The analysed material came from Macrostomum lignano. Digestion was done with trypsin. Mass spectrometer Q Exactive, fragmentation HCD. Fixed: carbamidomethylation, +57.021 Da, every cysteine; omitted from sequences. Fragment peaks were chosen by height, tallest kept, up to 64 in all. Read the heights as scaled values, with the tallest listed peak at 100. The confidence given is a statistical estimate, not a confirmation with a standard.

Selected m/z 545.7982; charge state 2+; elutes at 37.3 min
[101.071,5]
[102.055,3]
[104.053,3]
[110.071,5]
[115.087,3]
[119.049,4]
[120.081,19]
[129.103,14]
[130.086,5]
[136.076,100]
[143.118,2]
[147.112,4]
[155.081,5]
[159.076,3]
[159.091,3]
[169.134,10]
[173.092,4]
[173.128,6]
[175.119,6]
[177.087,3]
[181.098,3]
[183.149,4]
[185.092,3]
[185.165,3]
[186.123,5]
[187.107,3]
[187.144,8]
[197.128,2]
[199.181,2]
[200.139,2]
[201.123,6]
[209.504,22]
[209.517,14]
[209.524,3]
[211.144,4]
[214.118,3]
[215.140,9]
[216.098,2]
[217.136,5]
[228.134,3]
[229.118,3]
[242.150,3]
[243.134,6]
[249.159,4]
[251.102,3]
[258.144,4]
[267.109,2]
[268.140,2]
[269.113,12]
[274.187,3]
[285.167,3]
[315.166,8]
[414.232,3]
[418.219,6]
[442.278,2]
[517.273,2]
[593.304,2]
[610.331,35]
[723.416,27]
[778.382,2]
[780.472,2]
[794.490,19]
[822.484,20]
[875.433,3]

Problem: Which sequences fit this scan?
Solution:
- RQPLDLVYS 95%

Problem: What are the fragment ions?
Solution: 101.07 is imm Q | 136.08 is imm Y | 183.15 is int. PL-CO | 201.12 is int. LD-CO | 211.14 is int. PL | 229.12 is int. LD | 251.10 is y2-H2O | 268.14 is b2-NH3 | 269.11 is y2 | 285.17 is b2 | 593.30 is b5-NH3 | 610.33 is b5 | 723.42 is b6 | 794.49 is a7 | 822.48 is b7

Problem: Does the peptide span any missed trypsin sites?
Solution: The peptide has 1, after R1.

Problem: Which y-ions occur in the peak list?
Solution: y2.

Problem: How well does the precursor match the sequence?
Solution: theoretical_mz=545.7982; error=0.0 ppm.

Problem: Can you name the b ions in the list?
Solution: b2, b5, b6 and b7.